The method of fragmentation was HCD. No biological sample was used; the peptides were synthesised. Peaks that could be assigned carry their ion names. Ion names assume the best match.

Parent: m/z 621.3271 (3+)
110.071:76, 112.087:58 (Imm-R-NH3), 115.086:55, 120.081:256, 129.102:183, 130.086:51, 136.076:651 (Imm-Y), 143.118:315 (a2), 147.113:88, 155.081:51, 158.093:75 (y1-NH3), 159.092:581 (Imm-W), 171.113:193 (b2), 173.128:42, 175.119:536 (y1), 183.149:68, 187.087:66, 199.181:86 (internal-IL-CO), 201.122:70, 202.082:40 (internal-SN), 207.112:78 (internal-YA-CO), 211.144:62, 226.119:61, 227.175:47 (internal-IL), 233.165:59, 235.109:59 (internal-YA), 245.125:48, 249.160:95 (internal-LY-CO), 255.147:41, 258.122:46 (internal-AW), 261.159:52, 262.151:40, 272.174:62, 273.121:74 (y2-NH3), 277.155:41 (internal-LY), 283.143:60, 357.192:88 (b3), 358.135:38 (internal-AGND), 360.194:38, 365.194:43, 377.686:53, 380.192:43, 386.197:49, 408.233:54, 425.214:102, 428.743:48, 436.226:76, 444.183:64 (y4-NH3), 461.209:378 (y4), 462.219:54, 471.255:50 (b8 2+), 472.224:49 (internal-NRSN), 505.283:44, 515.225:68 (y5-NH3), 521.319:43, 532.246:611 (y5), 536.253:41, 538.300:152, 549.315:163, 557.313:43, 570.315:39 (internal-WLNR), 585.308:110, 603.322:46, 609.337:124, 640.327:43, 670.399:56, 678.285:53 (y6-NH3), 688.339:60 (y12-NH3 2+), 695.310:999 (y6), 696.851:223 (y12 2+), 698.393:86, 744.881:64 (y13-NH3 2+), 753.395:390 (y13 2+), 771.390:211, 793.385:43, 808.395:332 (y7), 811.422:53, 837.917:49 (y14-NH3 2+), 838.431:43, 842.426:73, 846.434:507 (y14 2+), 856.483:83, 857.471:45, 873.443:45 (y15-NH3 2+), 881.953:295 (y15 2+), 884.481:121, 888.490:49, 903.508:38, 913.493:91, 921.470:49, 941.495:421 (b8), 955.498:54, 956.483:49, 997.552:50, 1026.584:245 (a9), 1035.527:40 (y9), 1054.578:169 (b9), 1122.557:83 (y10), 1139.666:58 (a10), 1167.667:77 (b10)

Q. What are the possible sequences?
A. VAWLNRSNILYAGNDR - 0.99

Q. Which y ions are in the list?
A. y1, y4, y5, y6, y7, y9, y10, y12, y13, y14 and y15.